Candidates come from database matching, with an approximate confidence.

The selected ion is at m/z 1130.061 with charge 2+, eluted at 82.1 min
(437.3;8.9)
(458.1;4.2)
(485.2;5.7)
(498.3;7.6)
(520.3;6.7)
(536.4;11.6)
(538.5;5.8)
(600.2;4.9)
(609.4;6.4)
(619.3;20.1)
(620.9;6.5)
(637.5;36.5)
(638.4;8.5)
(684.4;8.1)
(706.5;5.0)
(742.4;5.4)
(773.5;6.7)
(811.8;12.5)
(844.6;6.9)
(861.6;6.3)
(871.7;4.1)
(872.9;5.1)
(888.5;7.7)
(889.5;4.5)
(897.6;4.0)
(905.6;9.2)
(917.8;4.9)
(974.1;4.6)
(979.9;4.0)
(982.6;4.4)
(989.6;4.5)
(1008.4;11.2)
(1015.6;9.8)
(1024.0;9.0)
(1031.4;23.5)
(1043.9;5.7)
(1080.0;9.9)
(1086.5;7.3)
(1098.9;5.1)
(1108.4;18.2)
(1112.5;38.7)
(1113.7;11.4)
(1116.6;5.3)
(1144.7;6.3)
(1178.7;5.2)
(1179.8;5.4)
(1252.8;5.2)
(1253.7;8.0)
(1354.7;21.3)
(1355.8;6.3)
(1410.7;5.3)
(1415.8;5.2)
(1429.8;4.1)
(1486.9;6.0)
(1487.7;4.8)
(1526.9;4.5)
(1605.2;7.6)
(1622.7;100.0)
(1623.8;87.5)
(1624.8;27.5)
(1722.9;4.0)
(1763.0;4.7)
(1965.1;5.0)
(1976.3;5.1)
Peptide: TPPELVPGNPLHYASGMTLAGH
Reliability: secure, 99%
Mods: none
Chemical formula: C101H155N27O30S
Calculated monoisotopic mass: 2258.1154 Da
Explained intensity: 60%
Bond coverage: 12 of 21
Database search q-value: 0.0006
Protein: Molybdopterin oxidoreductase, iron-sulfur binding subunit (MXAN_6079, Q1CZF9)
Position in protein: 123-144
Organism: Myxococcus xanthus
Specificity: one end was not made by the enzyme
Residues the ladder does not order: E4-L5, P7-N9, P10-L11, S15-M17, T18-A20, G21-H22
Labelled peaks: 498.3 (y5), 844.6 (y9), 1144.7 (y11 +HY), 1354.7 (y13 +PL), 1622.7 (y16 +PGN), 811.8 (y16(2+)), 861.6 (y17(2+) +V), 982.6 (y19(2+) +EL), 1031.4 (y20(2+) +P), 1080.0 (y21(2+) +P), 538.5 (b5), 637.5 (b6 +V), 905.6 (b9 +PGN), 1252.8 (b12 +PLH), 1415.8 (b13 +Y), 1486.9 (b14 +A), 1024.0 (b20(2+)), 989.6 (y10-18), 520.3 (b5-18), 619.3 (b6-18), 888.5 (b9-17), 609.4 (a6), 706.5 (a7), 638.4 (b6 M+1), 889.5 (b9-17 M+1), 1355.8 (y13 M+1), 1487.7 (b14 M+1), 1623.8 (y16 M+1)

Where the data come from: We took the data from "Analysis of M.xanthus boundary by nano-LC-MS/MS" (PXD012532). The sample under study is from Myxococcus xanthus DK 1622. Sample details: strain: DK1622; material: colony cells from interaction zone; medium: CTT agar (1.5%); pairing: wild type with wild type (non-boundary); genotype: wild type. The digestion used trypsin. Mass spectrometer LTQ Orbitrap Velos, fragmentation CID. Fragment masses are of low resolution, good to about 0.5 m/z.